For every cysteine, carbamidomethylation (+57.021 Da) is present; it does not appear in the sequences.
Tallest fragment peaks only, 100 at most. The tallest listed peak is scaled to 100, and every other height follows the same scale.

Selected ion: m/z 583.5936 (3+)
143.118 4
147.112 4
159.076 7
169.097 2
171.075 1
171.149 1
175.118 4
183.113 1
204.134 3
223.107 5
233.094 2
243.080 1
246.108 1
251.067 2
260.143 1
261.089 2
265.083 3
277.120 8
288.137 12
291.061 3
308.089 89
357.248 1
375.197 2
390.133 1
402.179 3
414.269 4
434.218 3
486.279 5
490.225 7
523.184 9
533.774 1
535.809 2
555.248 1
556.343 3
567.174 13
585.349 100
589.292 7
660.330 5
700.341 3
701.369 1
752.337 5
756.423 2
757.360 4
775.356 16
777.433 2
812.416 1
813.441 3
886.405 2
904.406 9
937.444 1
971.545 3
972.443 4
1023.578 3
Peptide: SASYSSGHSQGPGPNMGK
P(correct): 0.90
Other possibilities: none in contention
Precursor error: +0.3 ppm; Bond coverage: 7 of 17; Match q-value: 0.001; Source protein: Apelin receptor (APLNR, P35414); Residues: 343-360; Observed mass: 1747.759 Da
Labelled peaks:
147.112 y1
159.076 b2
204.134 y2
246.108 b3
700.341 y7
752.337 y15(2+)
757.360 y8
972.443 y10

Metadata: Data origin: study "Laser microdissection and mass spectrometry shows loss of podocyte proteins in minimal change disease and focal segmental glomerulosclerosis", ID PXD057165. This one is from Homo sapiens. Digestion enzyme: trypsin. MS used: Q Exactive.